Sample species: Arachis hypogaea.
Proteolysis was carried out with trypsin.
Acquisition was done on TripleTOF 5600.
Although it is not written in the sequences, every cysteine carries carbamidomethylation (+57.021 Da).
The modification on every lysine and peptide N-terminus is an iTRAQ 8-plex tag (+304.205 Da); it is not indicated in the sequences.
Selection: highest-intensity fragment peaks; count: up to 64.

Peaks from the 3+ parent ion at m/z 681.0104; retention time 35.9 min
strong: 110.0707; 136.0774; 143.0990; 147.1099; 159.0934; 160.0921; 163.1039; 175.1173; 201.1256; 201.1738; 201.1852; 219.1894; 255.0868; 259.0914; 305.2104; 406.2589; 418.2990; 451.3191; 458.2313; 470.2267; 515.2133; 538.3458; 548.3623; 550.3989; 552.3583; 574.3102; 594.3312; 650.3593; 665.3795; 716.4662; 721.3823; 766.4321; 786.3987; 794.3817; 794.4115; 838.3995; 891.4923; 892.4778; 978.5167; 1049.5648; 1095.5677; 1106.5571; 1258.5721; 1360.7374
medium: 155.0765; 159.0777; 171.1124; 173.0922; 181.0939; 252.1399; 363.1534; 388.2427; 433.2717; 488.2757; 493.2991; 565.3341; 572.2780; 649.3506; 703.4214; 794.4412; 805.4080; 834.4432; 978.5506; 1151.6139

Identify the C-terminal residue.
Arginine, R.

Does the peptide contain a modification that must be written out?
Negative.

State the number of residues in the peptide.
Its length is 16 residues.

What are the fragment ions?
y8+ 978.5167 | b5+ 794.4115 | b4+ 665.3795 | immonium W 159.0934 | y4+ 574.3102 | y5+ 721.3823 | y7+ 891.4923 | y1+ 175.1173 | y9+ 1049.5648 | b3+ 594.3312 | b1+ 406.2589 | intact tag 305.2104 | b2+ 493.2991

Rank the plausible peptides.
TSTAEPTASGIFWNVR - 99%

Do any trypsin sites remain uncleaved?
No, none.

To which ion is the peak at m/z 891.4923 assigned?
m/z: 891.4923 | Ion: y7+ | Description: the last 7 residues (GIFWNVR), charge 1+

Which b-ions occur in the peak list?
b1, b2, b3, b4 and b5.